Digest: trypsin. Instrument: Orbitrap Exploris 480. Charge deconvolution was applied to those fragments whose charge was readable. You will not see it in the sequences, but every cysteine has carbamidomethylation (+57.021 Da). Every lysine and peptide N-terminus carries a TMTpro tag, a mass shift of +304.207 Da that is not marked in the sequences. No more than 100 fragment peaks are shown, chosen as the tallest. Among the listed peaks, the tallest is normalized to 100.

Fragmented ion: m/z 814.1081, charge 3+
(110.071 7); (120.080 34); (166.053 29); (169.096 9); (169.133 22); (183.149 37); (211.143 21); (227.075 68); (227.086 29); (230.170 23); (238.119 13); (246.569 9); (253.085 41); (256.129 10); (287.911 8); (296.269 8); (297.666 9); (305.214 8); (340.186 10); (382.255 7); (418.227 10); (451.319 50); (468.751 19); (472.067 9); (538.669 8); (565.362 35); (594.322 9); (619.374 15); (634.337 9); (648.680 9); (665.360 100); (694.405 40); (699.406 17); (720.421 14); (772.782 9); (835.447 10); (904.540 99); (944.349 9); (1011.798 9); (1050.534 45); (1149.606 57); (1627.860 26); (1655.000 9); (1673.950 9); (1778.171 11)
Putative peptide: M(+15.99)AAAPASFDSAPVPIEGGK [90%]
Mods: oxidation on M1; Monoisotopic mass: 2439.2965 Da; Explained intensity: 39%; Cleavages seen: 6 of 18; Order taken from the database: M1-A3, P5-V13, P14-I15
Peak identities: 665.360: b(4), 904.540: y(6), 451.319: y(1), 694.405: y(4), 565.362: y(3), 120.080: imm. F, 238.119: int(PAS-H2O), 256.129: int(PAS), 340.186: int(PIE), 594.322: b(3), 305.214: intact tag